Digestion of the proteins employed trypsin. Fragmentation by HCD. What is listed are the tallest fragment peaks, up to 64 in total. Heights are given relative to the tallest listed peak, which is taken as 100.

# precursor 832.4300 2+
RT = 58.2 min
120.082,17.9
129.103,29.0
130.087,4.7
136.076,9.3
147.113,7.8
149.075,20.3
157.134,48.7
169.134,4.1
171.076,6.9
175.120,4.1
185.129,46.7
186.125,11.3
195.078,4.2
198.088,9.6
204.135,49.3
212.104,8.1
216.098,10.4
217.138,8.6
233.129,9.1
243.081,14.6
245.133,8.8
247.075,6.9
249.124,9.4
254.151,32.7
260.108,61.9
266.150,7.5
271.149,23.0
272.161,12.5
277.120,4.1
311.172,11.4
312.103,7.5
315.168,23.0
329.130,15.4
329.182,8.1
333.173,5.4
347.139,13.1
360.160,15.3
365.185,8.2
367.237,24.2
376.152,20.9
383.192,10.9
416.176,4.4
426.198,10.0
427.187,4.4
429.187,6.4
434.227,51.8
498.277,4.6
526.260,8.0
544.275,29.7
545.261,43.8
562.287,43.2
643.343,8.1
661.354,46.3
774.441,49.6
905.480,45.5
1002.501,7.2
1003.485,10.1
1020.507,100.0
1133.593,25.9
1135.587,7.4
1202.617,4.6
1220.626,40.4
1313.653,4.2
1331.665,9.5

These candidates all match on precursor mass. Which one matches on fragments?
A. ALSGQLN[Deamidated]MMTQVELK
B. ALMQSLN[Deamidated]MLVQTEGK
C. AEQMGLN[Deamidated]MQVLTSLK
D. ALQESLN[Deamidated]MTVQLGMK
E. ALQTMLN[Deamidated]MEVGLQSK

ALMQSLN[Deamidated]MLVQTEGK, option B.

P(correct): 0.99
Explained peaks:
147.113  y1
204.135  y2
434.227  y4
562.287  y5
661.354  y6
774.441  y7
905.480  y8
1020.507  y9
1133.593  y10
1220.626  y11
185.129  b2
1331.665  b12
129.103  y1-18
130.087  y1-17
186.125  y2-18
315.168  y3-18
544.275  y5-18
545.261  y5-17
643.343  y6-18
1002.501  y9-18
1202.617  y11-18
157.134  a2
198.088  internal QS-18
216.098  internal QS
217.138  internal LM-28
245.133  internal LM
247.075  internal N[Deamidated]M
260.108  internal MQ
311.172  internal QSL-18
329.130  internal MQS-18
329.182  internal QSL
347.139  internal MQS
360.160  internal LN[Deamidated]M
416.176  internal QTEG